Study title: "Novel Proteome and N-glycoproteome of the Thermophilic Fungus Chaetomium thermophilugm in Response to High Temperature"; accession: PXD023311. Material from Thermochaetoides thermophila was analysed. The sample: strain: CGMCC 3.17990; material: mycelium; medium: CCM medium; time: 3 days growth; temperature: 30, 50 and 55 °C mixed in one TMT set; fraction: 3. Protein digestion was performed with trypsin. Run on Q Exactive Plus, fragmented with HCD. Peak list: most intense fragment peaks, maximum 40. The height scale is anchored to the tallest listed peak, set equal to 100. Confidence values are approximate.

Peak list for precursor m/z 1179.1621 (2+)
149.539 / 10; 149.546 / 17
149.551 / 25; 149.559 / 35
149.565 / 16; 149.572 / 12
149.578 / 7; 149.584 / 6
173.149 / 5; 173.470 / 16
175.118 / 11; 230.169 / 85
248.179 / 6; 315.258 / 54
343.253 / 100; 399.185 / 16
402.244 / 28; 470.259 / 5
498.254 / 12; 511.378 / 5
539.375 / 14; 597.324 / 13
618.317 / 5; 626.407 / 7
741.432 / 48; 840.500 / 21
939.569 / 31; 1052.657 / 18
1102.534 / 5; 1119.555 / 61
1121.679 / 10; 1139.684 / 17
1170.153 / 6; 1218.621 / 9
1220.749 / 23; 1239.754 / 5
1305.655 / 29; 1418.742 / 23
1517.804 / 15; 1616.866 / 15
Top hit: [TMT6plex]-LPVSDVVISVPAWFTDVQR - 90%
Elemental formula: C107[13C]4H174N25[15N]O30; Theoretical neutral mass: 2356.2994 Da; Precursor mass error: +4.4 ppm; Share of listed intensity explained: 81%; Protein: Uncharacterized protein (CTHT_0029880, G0S8H3); Position in protein: 134-152; Measured neutral mass: 2356.310 Da
Fragment assignments: 175.12 y(1)+; 230.17 intact tag; 315.26 a(1)+; 343.25 b(1)+; 399.19 int PVSD; 402.24 y(3)+; 498.25 int PVSDV; 511.38 a(3)+; 539.38 b(3)+; 597.32 int PVSDVV; 618.32 y(5)+; 626.41 b(4)+; 741.43 b(5)+; 840.50 b(6)+; 939.57 b(7)+; 1052.66 b(8)+; 1102.53 y(9)-NH3+; 1119.56 y(9)+; 1121.68 b(9)-H2O+; 1139.68 b(9)+; 1170.15 p-H2O++; 1218.62 y(10)+; 1220.75 b(10)-H2O+; 1305.66 y(11)+; 1418.74 y(12)+; 1517.80 y(13)+; 1616.87 y(14)+